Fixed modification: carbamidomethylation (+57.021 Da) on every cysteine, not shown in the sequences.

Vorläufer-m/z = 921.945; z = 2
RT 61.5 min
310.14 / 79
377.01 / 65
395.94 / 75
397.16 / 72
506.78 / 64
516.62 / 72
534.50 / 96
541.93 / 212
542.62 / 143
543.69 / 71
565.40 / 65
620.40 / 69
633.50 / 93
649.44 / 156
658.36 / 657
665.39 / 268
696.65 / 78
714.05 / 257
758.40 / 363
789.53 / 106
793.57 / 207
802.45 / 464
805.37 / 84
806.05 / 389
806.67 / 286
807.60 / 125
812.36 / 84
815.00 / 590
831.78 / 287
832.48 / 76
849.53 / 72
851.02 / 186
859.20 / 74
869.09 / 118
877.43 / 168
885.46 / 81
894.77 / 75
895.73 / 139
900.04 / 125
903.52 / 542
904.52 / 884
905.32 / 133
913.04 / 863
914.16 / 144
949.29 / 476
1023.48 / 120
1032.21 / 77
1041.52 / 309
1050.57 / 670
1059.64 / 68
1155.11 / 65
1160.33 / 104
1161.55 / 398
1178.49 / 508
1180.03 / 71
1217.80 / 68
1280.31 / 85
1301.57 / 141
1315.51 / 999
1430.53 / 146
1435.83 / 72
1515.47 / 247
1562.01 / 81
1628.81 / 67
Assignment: TLIAEHQTFMEEMTR(+6)
Conf.: very strong
Mods: a heavy SILAC label on R15
Calculated monoisotopic mass: 1841.8747 Da
Intensity explained: 61%
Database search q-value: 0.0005
Neutral mass: 1841.875 Da
Residues the ladder does not order: T1-L2, A4-E5, M10-E11, M13-T14
Annotation:
mz,ion
310.14,b3-H2O
516.62,y8-H2O++
649.44,y10-H2O++
658.36,y10++
665.39,b6
714.05,y11-H2O++
758.40,y12++
793.57,b7
802.45,y6
806.05,y13-H2O++
815.00,y13++
831.78,b14++
877.43,b8-NH3
913.04,prec-H2O++
949.29,y7
1023.48,b9-H2O
1041.52,b9
1050.57,y8
1178.49,y9
1301.57,b11
1315.51,y10
1430.53,b12
1515.47,y12
1628.81,y13

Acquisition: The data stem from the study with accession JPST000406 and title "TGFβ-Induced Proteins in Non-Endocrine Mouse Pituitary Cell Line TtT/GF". Sample species: Mus musculus. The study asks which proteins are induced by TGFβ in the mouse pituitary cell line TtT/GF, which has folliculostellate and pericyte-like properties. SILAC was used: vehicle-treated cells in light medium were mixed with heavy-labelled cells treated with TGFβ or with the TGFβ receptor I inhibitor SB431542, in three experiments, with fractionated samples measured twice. Conditions of this sample: strain: TtT/GF; material: cultured cells; silac mix: vehicle (light) and SB431542 TGFβ receptor I inhibitor (heavy); fraction: fraction 5. enzyme=trypsin. The instrument was LTQ Orbitrap. Fragment tolerance: 0.5 m/z.